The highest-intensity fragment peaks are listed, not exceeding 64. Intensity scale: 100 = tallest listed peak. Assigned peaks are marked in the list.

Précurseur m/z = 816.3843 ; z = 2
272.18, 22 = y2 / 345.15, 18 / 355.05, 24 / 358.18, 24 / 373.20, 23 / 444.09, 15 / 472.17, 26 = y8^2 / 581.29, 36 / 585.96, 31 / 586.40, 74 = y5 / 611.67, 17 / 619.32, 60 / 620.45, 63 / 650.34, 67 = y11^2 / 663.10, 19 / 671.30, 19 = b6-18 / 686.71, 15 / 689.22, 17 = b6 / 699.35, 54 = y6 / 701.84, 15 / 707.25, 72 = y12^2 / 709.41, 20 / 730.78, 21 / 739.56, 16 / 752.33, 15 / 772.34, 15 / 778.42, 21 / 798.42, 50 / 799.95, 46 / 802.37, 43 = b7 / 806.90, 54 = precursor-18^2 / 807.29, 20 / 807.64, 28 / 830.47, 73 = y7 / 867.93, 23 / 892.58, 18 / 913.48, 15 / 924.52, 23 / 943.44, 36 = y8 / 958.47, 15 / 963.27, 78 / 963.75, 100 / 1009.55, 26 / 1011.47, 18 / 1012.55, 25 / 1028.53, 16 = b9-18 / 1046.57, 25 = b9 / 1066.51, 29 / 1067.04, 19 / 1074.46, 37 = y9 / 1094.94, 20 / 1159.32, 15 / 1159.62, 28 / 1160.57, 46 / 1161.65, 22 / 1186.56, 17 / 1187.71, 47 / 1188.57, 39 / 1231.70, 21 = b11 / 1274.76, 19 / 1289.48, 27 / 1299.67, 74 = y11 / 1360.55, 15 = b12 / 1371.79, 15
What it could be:
- SMNPQMIMLGQEPR [near certain, 99%]
PTMs: none; Calculated monoisotopic mass: 1630.7630 Da; Precursor error: -5.5 ppm; Share of listed intensity explained: 37%; Protein: MPN domain-containing protein (AB1Y20_019653, A0AB34JVQ8); Location: 163-176; Organism: Prymnesium parvum; Precursor neutral mass: 1630.754 Da; Stretches of unproven order: S1-M2, P4-Q5, G10-Q11, P13-R14

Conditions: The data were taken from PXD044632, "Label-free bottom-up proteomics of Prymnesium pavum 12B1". Organism: Prymnesium parvum. Sample conditions: strain: 12B1; material: lyophilized cell pellet; extract: tryptic peptides (urea/SDS lysate). Digestion was done with trypsin. Acquired on Orbitrap Fusion with CID. Fragment masses are of low resolution, good to about 0.5 m/z.